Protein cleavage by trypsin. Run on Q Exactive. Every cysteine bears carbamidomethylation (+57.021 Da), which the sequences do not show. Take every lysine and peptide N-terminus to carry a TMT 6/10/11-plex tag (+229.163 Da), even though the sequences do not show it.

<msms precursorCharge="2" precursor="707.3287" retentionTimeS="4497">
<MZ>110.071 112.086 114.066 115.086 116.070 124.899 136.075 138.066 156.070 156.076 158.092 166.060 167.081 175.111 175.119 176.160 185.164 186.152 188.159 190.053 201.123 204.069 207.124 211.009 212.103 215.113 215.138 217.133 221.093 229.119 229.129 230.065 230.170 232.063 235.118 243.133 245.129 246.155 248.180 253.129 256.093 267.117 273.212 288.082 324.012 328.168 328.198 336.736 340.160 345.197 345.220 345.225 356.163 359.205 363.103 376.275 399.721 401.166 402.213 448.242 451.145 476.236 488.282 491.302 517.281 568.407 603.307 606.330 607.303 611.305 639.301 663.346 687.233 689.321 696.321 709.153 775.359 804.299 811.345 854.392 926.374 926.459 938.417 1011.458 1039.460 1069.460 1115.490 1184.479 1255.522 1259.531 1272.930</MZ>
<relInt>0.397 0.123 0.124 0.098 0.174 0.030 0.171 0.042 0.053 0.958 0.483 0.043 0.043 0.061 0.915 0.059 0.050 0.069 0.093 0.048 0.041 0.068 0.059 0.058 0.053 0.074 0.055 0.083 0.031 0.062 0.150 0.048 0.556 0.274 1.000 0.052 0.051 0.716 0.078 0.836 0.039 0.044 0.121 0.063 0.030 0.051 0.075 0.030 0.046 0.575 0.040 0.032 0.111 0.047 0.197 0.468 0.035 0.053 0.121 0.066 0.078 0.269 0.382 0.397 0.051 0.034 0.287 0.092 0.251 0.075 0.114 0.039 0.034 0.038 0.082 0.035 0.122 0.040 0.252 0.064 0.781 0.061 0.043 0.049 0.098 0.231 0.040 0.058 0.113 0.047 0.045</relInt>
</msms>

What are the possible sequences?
{"DMYGDDLEAR": "confident, 99%"}

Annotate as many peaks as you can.
* 175.12 = y1
* 246.16 = y2
* 488.28 = y4
* 603.31 = y5
* 775.36 = y7
* 938.42 = y8
* 1069.46 = y9
* 345.20 = b1
* 476.24 = b2
* 639.30 = b3
* 696.32 = b4
* 811.35 = b5
* 926.37 = b6
* 1039.46 = b7
* 158.09 = y1-NH3
* 229.13 = y2-NH3
* 448.24 = a2
* 611.31 = a3
* 1011.46 = a7
* 288.08 = internal-GDD
* 401.17 = internal-GDDL
* 451.15 = internal-YGDD
* 112.09 = imm(R-NH3)
* 136.08 = imm(Y)
* 230.17 = intact tag

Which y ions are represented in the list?
y1, y2, y4, y5, y7, y8 and y9.

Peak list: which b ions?
b1, b2, b3, b4, b5, b6 and b7.